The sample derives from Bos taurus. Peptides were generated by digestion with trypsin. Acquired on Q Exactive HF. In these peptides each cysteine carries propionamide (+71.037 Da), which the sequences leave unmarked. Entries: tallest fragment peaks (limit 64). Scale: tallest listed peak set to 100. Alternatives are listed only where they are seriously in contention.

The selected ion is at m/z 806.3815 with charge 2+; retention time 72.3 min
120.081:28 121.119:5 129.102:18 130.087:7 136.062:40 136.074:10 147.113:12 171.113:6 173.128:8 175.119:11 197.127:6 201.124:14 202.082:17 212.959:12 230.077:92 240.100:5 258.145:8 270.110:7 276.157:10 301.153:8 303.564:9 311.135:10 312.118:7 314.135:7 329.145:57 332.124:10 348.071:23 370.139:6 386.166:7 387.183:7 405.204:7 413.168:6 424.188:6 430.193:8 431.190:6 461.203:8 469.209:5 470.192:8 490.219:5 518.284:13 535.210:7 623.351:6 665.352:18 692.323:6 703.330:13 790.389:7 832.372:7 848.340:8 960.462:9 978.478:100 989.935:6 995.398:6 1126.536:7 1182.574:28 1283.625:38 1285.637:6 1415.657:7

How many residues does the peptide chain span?
The peptide has 14 residues.

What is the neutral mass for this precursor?
Subtract 1.00728 from the m/z and multiply the result by 2: 1610.748 Da.

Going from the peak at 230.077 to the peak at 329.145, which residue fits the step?
The peaks are 99.068 apart, matching valine (V) with residue mass 99.068.

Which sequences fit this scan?
1. NDVTGFPSEFLEEK	very high, 99%

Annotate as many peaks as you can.
120.081 Imm-F
129.102 y1-18
130.087 y1-17
147.113 y1
173.128 int VT-28
201.124 int VT
202.082 a2
230.077 b2
258.145 y2-18
276.157 y2
301.153 a3
311.135 b3-18
312.118 b3-17
314.135 int PSE
329.145 b3
387.183 y3-18
405.204 y3
413.168 b4-17
430.193 b4
461.203 int FPSE
469.209 b5-18
470.192 b5-17
518.284 y4
665.352 y5
703.330 int PSEFLE
960.462 y8-18
978.478 y8
1182.574 y10
1283.625 y11

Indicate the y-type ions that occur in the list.
y1, y2, y3, y4, y5, y8, y10 and y11.

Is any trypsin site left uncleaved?
Zero.

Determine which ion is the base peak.
mz=978.478; ion=y8; description=the last 8 residues (PSEFLEEK), charge 1+